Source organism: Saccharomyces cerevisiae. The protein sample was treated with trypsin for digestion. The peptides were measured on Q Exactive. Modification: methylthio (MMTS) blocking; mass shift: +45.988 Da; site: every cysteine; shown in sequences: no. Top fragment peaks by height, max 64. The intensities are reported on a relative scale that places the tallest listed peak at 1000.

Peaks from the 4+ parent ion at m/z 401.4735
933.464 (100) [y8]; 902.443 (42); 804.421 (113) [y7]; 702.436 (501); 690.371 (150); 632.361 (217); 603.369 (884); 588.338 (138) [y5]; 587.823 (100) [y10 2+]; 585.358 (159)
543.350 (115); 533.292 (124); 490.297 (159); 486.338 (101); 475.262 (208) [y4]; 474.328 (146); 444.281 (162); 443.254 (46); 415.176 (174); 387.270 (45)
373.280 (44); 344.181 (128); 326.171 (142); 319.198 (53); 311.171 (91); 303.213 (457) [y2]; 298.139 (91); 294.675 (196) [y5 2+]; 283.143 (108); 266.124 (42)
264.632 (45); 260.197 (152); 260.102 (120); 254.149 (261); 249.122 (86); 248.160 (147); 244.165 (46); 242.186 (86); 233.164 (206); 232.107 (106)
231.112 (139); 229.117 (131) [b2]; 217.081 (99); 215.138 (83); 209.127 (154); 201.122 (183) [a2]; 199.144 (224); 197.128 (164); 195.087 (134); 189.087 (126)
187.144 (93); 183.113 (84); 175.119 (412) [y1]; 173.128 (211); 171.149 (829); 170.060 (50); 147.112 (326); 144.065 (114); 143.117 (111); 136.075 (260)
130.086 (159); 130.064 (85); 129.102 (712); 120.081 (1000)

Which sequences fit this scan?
{"IDTVLKETDLGDKR": "99%"}

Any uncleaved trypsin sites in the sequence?
2 missed, following K6 and K13.

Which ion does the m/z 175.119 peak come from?
The annotation at m/z 175.119 is y1, which stands for the last residue (R), charge 1+.